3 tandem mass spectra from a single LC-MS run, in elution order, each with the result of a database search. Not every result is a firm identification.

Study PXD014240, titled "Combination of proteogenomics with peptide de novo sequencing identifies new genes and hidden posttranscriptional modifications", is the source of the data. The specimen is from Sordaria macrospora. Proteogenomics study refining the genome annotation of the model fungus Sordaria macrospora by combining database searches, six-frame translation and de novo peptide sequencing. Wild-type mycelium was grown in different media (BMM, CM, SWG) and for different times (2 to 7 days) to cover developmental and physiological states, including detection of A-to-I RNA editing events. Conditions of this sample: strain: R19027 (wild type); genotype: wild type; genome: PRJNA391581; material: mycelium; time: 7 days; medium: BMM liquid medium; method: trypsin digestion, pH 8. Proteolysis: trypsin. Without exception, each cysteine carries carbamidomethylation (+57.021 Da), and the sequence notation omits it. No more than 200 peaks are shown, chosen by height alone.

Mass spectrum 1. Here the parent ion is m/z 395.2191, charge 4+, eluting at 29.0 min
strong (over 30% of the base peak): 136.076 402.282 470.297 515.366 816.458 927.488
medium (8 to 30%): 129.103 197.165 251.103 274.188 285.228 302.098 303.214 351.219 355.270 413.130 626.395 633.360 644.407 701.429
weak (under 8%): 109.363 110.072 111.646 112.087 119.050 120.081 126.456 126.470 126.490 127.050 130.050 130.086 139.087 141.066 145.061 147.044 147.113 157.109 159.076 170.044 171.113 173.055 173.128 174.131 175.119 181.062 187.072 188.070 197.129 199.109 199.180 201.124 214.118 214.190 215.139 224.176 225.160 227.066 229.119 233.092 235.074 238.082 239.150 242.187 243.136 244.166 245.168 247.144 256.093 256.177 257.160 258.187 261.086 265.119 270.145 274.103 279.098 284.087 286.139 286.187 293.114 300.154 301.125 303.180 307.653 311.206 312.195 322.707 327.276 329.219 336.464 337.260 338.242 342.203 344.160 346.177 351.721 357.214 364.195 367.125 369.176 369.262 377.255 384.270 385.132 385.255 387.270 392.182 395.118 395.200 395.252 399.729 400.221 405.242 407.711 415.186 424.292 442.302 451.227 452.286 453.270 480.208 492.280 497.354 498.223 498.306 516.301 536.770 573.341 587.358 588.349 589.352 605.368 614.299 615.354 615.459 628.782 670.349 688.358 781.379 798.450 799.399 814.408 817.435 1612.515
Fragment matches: no assignments
Call: not identified

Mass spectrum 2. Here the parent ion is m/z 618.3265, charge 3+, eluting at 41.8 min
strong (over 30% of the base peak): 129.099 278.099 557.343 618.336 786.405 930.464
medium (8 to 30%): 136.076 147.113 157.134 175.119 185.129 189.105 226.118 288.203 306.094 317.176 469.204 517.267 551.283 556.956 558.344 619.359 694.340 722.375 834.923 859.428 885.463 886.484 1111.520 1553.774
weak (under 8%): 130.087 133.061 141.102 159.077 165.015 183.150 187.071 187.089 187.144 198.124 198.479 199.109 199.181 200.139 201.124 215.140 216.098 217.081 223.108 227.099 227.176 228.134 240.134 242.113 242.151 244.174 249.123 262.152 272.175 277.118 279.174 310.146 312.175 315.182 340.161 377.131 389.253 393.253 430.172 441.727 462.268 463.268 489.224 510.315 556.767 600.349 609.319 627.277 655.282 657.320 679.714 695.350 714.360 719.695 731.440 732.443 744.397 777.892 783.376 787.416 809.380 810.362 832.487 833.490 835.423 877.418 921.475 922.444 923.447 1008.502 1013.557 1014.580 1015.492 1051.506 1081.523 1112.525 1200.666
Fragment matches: no assignments
Call: no peptide assigned

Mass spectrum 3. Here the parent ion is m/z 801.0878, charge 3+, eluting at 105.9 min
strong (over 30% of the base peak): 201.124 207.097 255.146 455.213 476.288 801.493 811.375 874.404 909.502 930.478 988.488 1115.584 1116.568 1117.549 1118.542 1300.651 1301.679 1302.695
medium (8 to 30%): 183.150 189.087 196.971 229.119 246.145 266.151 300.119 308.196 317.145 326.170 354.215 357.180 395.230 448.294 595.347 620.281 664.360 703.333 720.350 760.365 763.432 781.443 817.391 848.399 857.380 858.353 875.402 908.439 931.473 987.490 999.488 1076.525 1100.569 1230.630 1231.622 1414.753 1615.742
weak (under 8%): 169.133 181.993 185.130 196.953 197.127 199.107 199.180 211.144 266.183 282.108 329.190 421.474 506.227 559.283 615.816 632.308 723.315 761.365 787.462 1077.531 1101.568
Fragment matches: no assignments
Call: none found